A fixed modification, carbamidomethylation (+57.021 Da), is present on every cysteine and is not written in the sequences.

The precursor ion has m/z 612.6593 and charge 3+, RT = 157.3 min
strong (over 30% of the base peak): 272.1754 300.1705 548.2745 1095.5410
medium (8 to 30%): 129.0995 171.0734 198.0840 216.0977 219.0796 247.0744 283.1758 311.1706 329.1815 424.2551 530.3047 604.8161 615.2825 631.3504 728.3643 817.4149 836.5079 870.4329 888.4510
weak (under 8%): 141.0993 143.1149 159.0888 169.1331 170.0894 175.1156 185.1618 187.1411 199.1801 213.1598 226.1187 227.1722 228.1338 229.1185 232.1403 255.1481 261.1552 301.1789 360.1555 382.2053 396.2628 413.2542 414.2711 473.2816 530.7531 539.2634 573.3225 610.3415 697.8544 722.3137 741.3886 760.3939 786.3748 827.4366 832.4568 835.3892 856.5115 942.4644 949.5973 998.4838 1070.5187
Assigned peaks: y_2 = 261.1552, y_6 = 741.3886, y_7 = 870.4329, y_8 = 998.4838, y_9 = 1095.5410, y_9(2+) = 548.2745, y_10(2+) = 604.8161, y_11(2+) = 697.8544, b_3 = 216.0977, b_4 = 329.1815, y_9-18(2+) = 539.2634, b_3-18 = 198.0840, b_4-18 = 311.1706, b_5-18 = 424.2551, internal LLW = 413.2542, internal PQETHE = 722.3137, Imm-W = 159.0888
Interpretation: GGTLLWIPQETHEINK 0.99
Formula: C83H130N22O25
Theoretical neutral mass: 1834.9577 Da
Precursor mass error: -0.9 ppm
Bonds covered: 9 of 15
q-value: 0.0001
Precursor neutral mass: 1834.956 Da
Probable co-eluting peptide: VKPGNLVGAIAGETGLQGR, 3+, precursor 613.01. Ions: y_2 = 232.1403, y_4 = 473.2816, y_5 = 530.3047, y_6 = 631.3504, y_7 = 760.3939, y_8 = 817.4149, y_9 = 888.4510

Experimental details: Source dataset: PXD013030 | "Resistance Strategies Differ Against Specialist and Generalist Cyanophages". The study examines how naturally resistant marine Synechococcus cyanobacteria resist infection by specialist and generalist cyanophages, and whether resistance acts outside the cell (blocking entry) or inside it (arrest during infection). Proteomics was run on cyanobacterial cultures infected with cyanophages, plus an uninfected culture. Sample details: organism: Synechococcus; treatment: uninfected. For digestion, trypsin was used. Data were collected with HCD fragmentation on Q Exactive.